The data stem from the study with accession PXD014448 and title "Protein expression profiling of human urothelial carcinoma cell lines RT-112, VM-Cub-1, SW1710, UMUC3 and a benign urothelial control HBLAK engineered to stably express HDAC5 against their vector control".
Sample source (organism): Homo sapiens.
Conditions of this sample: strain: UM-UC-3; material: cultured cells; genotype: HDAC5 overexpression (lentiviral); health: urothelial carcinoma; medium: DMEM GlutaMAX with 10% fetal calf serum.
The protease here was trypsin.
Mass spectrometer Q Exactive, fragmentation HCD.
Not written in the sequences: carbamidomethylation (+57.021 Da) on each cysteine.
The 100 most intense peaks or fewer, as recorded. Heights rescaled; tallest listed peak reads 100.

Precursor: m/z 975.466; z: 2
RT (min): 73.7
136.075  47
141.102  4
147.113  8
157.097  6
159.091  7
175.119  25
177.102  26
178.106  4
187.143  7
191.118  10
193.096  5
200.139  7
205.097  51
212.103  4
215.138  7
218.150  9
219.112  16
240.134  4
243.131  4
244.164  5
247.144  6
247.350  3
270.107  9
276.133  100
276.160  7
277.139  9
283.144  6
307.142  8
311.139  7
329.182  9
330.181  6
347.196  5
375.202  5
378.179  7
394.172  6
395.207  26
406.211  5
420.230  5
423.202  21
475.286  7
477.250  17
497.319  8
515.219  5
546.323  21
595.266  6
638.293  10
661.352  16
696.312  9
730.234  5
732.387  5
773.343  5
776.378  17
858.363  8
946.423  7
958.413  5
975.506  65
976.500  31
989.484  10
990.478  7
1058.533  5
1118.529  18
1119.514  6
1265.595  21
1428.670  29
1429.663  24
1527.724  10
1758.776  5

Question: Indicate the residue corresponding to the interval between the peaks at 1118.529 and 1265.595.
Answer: Gap: 147.066 | Match: phenylalanine (F) | Residue mass: 147.068

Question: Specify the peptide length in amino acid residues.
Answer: Number of residues: 17.

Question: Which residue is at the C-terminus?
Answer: K (lysine).

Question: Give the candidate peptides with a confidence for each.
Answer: {"GFAFVYFENVDDAKEAK": 0.99}

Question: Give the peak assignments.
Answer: b(3) 276.133; b(2) 205.097; immonium Y 136.075; y(12) 1428.670; a(2) 177.102; a(4) 395.207; y(12) iso1 1429.663; y(11) 1265.595; y(5) 546.323; b(4) 423.202; y(10) 1118.529; y(7) 776.378; y(6) 661.352; internal FA 219.112; y(13) 1527.724; y(9) 989.484; internal FA-CO 191.118; y(3)-H2O 329.182; b(3) iso1 277.139; y(2) 218.150; y(1) 147.113; y(2)-H2O 200.139; internal YF 311.139; y(4) 475.286; internal YF-CO 283.144; internal FV 247.144; y(3) 347.196; a(2) iso1 178.106

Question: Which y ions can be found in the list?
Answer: y1, y2, y3, y4, y5, y6, y7, y9, y10, y11, y12 and y13.

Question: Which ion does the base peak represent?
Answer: m/z 276.133 is due to b(3), that is, the first 3 residues (GFA), charge 1+.

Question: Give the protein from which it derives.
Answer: Transformer-2 protein homolog beta (TRA2B, P62995), residues 160 to 176.